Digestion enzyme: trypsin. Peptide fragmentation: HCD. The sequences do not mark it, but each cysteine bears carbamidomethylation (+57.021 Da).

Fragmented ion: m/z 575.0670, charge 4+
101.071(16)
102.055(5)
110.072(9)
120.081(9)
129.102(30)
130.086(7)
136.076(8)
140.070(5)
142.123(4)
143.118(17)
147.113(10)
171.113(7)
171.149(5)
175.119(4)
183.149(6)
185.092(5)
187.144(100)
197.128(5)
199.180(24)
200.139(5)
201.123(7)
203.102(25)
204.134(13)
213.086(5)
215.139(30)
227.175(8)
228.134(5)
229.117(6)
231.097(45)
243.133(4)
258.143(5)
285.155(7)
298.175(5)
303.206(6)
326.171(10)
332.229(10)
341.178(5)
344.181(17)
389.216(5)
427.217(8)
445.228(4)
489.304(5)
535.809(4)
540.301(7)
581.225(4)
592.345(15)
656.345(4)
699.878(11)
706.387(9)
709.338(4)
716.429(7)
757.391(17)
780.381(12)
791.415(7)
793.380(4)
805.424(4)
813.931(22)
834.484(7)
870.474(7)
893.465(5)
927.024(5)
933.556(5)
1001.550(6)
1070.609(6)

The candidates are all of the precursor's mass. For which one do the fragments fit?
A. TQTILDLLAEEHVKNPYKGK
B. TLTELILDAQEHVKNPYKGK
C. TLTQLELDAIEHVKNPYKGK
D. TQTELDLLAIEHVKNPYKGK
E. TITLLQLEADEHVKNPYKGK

Choice B, TLTELILDAQEHVKNPYKGK.

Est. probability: 0.99
Fragment ions: y1 (147.113); y2 (204.134); y3 (332.229); y5 (592.345); y6 (706.387); y7 (834.484); y8 (933.556); y9 (1070.609); y9²⁺ (535.809); y12²⁺ (699.878); y13²⁺ (757.391); y14²⁺ (813.931); y15²⁺ (870.474); y16²⁺ (927.024); b2 (215.139); b4 (445.228); y1-H2O (129.102); y1-NH3 (130.086); y14-NH3²⁺ (805.424); b2-H2O (197.128); b3-H2O (298.175); b4-H2O (427.217); b5-H2O (540.301); b16-NH3²⁺ (893.465); a2 (187.144); int(LI-CO) (199.180); int(LD-CO) (201.123); int(TE-CO) (203.102); int(TE-H2O) (213.086); int(LI) (227.175); int(LD) (229.117); int(TE) (231.097); int(EL) (243.133); int(LTE-H2O) (326.171); int(LTE) (344.181); int(PYK) (389.216); imm(Q) (101.071); imm(E) (102.055); imm(H) (110.072); imm(Y) (136.076)